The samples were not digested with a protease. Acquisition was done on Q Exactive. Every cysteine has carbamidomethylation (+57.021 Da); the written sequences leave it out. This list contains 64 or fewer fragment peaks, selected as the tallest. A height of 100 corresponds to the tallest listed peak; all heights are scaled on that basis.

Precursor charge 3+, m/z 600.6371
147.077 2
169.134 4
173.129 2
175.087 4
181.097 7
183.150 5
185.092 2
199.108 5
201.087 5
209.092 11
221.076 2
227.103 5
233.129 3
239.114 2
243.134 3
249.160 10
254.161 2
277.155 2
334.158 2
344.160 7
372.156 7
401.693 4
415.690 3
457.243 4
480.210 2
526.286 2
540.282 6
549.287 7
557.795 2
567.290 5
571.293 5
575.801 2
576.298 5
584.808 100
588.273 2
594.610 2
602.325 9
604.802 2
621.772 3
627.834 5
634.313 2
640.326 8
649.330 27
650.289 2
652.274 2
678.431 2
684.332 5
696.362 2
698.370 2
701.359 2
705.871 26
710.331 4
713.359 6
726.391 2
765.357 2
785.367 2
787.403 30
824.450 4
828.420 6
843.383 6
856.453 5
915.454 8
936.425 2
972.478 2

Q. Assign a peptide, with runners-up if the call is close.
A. EPYLEPRSPEARGVEA, 99%

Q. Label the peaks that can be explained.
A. {"185.092": "internal-SP", "199.108": "a2", "201.087": "y2-H2O", "209.092": "b2-H2O", "227.103": "b2", "243.134": "internal-LE", "249.160": "internal-YL-CO", "254.161": "internal-PR", "277.155": "internal-YL", "372.156": "b3-H2O", "567.290": "internal-PRSPE", "575.801": "y11-H2O²⁺", "576.298": "y11-NH3²⁺", "584.808": "y11²⁺", "602.325": "y6", "640.326": "y12-H2O²⁺", "649.330": "y12²⁺", "705.871": "y13²⁺", "713.359": "b12²⁺", "787.403": "y14²⁺", "828.420": "y8", "915.454": "y9", "972.478": "b8"}

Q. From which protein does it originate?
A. Torsin-3A (Tor3a, Q9ER38, Mus musculus), residues 237 to 252.

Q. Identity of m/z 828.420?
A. m/z 828.420 is identified as y8, representing the last 8 residues (PEARGVEA), charge 1+.

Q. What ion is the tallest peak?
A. m/z 584.808 is labelled y11²⁺, which refers to the last 11 residues (PRSPEARGVEA), charge 2+.